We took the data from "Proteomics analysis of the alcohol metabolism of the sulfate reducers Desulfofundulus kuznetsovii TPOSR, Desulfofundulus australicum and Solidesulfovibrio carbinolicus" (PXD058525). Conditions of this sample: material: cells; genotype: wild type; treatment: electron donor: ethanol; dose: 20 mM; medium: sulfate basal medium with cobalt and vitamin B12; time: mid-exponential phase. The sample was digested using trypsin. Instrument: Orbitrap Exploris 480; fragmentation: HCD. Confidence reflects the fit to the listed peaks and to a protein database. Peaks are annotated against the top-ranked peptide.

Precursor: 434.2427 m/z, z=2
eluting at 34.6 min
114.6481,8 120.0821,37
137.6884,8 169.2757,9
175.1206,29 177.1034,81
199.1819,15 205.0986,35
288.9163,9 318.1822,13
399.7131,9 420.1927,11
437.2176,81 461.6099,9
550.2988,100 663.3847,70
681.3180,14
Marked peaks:
y1 +R: 175.1206
y3 +FD: 437.2176
y4 +I: 550.2988
y5 +L: 663.3847
b2 +GF: 205.0986
b3 +L: 318.1822
y3-NH3: 420.1927
a2: 177.1034
immonium F: 120.0821
Candidate peptides:
#1 GFLIFDR | 0.98
Modified residues: none; Molecular formula: C42H62N10O10; Theoretical neutral mass: 866.4650 Da; Intensity explained: 85%; Backbone bonds with an ion: 4 of 6; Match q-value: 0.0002; Source protein: Hydrogenase (C3Y92_00580, A0A4P6HFE0)